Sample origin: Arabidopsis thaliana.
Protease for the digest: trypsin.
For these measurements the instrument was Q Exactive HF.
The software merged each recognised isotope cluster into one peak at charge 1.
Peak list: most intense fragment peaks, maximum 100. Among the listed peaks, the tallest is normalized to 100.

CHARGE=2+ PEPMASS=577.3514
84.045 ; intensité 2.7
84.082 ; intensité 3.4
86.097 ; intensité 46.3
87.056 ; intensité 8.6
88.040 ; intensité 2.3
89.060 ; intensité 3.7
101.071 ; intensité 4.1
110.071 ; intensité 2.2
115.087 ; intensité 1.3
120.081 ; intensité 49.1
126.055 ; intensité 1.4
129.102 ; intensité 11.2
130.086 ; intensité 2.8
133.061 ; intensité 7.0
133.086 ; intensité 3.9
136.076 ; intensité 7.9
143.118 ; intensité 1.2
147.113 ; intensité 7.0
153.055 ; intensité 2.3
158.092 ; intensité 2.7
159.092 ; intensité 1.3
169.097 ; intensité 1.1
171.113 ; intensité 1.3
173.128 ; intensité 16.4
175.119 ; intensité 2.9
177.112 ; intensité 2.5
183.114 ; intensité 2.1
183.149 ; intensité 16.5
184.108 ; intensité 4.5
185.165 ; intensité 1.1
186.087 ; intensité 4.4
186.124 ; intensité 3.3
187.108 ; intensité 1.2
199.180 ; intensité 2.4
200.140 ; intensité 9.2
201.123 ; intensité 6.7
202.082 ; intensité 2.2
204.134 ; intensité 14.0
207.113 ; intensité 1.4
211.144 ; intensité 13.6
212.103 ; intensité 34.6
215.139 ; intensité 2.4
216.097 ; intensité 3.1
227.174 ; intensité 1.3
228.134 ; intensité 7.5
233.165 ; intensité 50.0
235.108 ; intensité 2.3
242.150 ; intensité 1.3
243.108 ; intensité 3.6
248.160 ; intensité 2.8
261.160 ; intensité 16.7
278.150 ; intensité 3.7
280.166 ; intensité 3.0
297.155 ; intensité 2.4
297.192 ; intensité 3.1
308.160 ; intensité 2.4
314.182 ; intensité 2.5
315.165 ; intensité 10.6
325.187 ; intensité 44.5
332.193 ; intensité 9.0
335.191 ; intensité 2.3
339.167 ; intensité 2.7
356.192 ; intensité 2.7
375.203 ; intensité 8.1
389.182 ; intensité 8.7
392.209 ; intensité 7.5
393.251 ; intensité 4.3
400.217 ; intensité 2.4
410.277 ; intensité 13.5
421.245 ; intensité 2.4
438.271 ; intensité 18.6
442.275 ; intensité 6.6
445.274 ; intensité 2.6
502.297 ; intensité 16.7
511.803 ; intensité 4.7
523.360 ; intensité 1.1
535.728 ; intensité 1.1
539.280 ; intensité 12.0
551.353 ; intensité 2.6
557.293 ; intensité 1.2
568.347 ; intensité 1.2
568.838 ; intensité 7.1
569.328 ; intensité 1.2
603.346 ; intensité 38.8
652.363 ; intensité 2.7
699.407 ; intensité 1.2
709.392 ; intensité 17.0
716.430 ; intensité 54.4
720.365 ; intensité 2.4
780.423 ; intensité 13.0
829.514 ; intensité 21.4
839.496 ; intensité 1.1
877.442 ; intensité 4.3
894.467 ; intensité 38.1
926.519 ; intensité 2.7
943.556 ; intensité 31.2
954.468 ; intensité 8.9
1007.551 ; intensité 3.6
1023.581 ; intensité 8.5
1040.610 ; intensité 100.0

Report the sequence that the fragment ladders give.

A neutral mass of 1152.688 Da follows from the precursor at m/z 577.3514 with charge 2+.

y ladder from the C-terminus, baseline water + proton = 19.018:
y1 147.113: +128.095 = K
y2 204.134: +57.021 = G
y3 332.193: +128.059 = Q
y4 445.274: +113.081 = L/I
y5 502.297: +57.023 = G
y6 603.346: +101.049 = T
y7 716.430: +113.084 = L/I
y8 829.514: +113.084 = L/I
y9 943.556: +114.042 = N
y10 1040.610: +97.054 = P
The whole peptide (MH+) lies 113.09 above the last y ion, matching L/I

Series: b; read from: N-terminus; start: a proton (1.007):
b2 211.144: +210.137 = perhaps L/I + P (order unknown)
b3 325.187: +114.043 = N
b4 438.271: +113.084 = L/I
b5 551.353: +113.082 = L/I

Peptide match LPNILTGLQGK; calc. mass 1152.687 Da. Caveat: nothing in these steps tells L from I.

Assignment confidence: 99%
Labelled peaks: 84.045 -> immonium Q-NH3; 84.082 -> immonium K-NH3; 86.097 -> immonium L/I; 87.056 -> immonium N; 101.071 -> immonium Q; 129.102 -> y1-H2O; 130.086 -> y1-NH3; 143.118 -> internal-GL-CO; 147.113 -> y1; 158.092 -> internal-QG-CO; 171.113 -> internal-GL; 183.149 -> a2; 184.108 -> internal-PN-CO; 186.087 -> internal-QG; 186.124 -> y2-H2O; 187.108 -> y2-NH3; 199.180 -> internal-IL-CO; 200.140 -> internal-NI-CO; 204.134 -> y2; 211.144 -> b2; 212.103 -> internal-PN; 215.139 -> internal-LT; 227.174 -> internal-IL; 228.134 -> internal-NI; 242.150 -> internal-LQ; 297.192 -> a3; 308.160 -> b3-NH3; 314.182 -> y3-H2O; 315.165 -> y3-NH3; 325.187 -> b3; 332.193 -> y3; 356.192 -> internal-GLQG; 400.217 -> internal-TGLQ; 410.277 -> a4; 421.245 -> b4-NH3; 438.271 -> b4; 445.274 -> y4; 502.297 -> y5; 511.803 -> y10-H2O²⁺; 523.360 -> a5; 551.353 -> b5; 568.347 -> precursor-H2O²⁺; 568.838 -> precursor-NH3²⁺; 603.346 -> y6; 699.407 -> y7-NH3; 716.430 -> y7; 829.514 -> y8; 943.556 -> y9; 1023.581 -> y10-NH3; 1040.610 -> y10